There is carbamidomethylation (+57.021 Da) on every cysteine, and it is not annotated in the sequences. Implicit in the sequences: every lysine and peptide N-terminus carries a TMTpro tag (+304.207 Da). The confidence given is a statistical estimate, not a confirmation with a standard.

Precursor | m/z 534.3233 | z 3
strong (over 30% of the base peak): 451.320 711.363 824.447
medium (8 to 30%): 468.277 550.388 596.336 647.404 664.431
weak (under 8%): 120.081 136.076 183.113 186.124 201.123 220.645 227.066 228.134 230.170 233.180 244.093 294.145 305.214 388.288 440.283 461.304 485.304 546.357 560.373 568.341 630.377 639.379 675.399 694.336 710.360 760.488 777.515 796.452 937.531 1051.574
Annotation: 711.363 is b3, 451.320 is y1, 824.447 is b4, 664.431 is y3, 468.277 is b1, 550.388 is y2, 596.336 is b2, 647.404 is y3-17, 305.214 is tag ion, 937.531 is b5, 796.452 is a4, 760.488 is y4-17, 777.515 is y4, 1051.574 is b6, 228.134 is LN internal, 440.283 is a1, 694.336 is b3-17, 568.341 is a2, 136.076 is imm. Y, 244.093 is QD internal
Peptide matches:
1. YQDLLNVK (firm)
Chemical formula: C61[13C]14H123N13[15N]4O20; Monoisotopic mass: 1599.9481 Da; Precursor error: -0.0 ppm; Matched intensity: 88%; Bonds covered: 7 of 7; Neutral mass: 1599.948 Da; Peptide ends: one end was not made by the enzyme; Residues the ladder does not order: none

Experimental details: Material from Rattus norvegicus was analysed. Young adult (8 weeks) and aged (70 weeks) rats received ethanol or water by gavage every other day ten times, then were tested for spatial memory and behavioral flexibility. Hippocampal proteomes and phosphoproteomes were compared between ethanol- and water-treated rats within each age group using TMTpro multiplexing, with one plex per age group fractionated into many runs. Sample details: material: hippocampus; time: aged (70 weeks old at start); tmt mix: ethanol gavage and water gavage rats; fraction: 10. The proteins underwent trypsin digestion. These spectra were measured on Q Exactive HF.